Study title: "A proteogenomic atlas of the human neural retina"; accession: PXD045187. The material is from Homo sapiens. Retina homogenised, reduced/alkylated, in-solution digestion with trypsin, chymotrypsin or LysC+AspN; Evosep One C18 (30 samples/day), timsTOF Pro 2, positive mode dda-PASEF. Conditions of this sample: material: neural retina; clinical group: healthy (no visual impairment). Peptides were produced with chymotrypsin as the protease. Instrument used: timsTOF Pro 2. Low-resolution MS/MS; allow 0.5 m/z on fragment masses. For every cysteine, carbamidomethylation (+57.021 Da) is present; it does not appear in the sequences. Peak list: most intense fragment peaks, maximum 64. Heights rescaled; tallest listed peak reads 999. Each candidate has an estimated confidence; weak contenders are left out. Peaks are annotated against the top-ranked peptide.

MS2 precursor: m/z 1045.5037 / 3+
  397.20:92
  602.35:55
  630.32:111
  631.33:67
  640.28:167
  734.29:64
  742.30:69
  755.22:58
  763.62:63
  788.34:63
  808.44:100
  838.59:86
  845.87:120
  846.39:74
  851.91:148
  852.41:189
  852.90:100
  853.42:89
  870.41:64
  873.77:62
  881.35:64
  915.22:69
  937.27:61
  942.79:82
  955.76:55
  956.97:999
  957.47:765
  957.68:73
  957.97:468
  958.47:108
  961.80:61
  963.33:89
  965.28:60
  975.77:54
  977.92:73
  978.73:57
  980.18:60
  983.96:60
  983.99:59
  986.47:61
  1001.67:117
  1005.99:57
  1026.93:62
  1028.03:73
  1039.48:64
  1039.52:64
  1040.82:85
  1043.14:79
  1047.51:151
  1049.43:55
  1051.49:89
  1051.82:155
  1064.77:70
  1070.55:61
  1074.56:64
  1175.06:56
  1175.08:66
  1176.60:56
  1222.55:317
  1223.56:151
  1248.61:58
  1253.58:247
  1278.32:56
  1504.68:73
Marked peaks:
ion	m/z
y3	397.20
y5	640.28
y10	1222.55
y22++	1253.58
b5	630.32
b15++	851.91
b17++	956.97
b25+++	942.79
y10 isotope	1223.56
Putative peptide: MRENVPENSRPATGYPLPPQIFNESQY (confidence 90%)
Modified residues: none
Monoisotopic mass: 3133.4927 Da
Precursor mass error: -1.1 ppm
Intensity explained: 31%
Cleavages seen: 6 of 26
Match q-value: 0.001
From protein: Adapter SH3BGRL (SH3BGRL, O75368)
Location: 49-75
Organism: Homo sapiens
Precursor neutral mass: 3133.489 Da
Residues the ladder does not order: M1-V5, P6-Y15, P16-L17, P18-F22, N23-E24, Q26-Y27